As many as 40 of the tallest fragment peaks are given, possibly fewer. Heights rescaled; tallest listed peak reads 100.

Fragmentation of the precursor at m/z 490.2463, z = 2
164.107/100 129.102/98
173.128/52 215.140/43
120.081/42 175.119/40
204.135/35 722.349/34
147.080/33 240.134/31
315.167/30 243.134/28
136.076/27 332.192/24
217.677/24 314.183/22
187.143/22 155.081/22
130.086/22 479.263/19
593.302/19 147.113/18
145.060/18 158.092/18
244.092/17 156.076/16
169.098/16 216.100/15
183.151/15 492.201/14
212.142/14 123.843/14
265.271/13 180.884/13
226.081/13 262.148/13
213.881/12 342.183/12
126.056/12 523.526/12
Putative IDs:
* GSLENFQGK	99%
Modified residues: none | Molecular formula: C42H66N12O15 | Precursor mass error: +1.0 ppm | Bonds covered: 7 of 8 | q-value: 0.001 | Neutral mass: 978.478 Da | Specificity: one end was not made by the enzyme | Order not shown by the fragments: G1-S2
Labelled peaks: 120.081 imm F, 129.102 y(1)-H2O, 130.086 y(1)-NH3, 145.060 b(2), 147.113 y(1), 204.135 y(2), 240.134 y(4)^2, 314.183 y(3)-H2O, 315.167 y(3)-NH3, 332.192 y(3), 479.263 y(4), 593.302 y(5), 722.349 y(6)

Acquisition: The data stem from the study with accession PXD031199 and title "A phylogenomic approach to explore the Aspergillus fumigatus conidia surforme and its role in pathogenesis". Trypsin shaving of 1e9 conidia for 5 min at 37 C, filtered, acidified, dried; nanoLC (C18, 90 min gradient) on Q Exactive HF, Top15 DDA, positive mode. Sample conditions: material: conidial surface peptides (trypsin shaving); medium: potato dextrose agar. Protease used: trypsin. Spectrometer: Q Exactive HF.